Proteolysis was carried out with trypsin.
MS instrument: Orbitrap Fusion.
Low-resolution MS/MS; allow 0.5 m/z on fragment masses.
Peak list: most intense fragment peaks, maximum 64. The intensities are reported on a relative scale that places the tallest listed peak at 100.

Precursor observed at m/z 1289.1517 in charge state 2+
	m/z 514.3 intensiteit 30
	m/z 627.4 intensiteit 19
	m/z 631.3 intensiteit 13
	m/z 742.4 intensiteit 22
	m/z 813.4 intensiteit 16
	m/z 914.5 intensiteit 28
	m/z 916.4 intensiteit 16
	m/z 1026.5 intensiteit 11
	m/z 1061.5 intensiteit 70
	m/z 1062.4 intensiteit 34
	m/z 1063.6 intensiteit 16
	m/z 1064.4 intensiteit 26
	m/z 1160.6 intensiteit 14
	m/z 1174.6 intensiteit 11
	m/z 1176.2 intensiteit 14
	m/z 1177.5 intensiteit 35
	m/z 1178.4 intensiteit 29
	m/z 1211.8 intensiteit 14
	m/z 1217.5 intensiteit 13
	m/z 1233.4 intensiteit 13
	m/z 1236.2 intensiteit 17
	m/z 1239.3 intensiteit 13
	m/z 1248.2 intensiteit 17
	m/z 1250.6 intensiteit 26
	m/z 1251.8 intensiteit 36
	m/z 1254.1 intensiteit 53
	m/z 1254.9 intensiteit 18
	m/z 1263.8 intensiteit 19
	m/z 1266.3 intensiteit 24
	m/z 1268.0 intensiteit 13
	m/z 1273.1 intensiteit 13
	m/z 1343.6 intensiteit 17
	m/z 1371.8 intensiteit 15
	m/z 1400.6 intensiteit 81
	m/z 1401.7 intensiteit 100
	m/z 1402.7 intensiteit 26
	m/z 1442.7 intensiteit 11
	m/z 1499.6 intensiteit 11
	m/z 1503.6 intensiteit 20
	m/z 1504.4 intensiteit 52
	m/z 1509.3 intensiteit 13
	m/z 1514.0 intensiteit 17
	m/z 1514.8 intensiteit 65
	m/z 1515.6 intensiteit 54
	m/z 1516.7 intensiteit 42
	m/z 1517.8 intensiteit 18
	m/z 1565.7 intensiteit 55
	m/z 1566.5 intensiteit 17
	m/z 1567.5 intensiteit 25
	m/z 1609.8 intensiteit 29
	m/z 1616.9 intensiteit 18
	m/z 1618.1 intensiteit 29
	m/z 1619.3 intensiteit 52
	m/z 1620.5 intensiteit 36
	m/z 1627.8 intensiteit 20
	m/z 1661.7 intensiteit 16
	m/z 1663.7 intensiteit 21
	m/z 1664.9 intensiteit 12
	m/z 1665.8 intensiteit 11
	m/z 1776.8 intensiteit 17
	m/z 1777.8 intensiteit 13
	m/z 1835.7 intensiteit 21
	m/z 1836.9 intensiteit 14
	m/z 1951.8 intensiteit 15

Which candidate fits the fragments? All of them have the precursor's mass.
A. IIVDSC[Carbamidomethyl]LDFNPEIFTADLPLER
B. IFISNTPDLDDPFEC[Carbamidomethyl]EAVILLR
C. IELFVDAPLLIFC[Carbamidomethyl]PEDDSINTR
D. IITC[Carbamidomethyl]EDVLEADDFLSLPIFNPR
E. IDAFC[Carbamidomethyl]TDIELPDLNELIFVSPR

A. b and y ions that find a matching peak: 18 for A, 2 for B, 1 for C, 2 for D and 4 for E.

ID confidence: very high, 99%
Fragment annotation: 514.3: y4; 627.4: y5; 742.4: y6; 813.4: y7; 914.5: y8; 1061.5: y9; 1174.6: y10; 1400.6: y12; 1514.8: y13; 1661.7: y14; 1776.8: y15; 1176.2: y20++; 916.4: b8; 1177.5: b10; 1663.7: b14; 1835.7: b16; 1160.6: b10-NH3; 1499.6: b13-NH3; 1062.4: y9 13C; 1178.4: b10 13C; 1515.6: y13 13C; 1664.9: b14 13C; 1777.8: y15 13C; 1836.9: b16 13C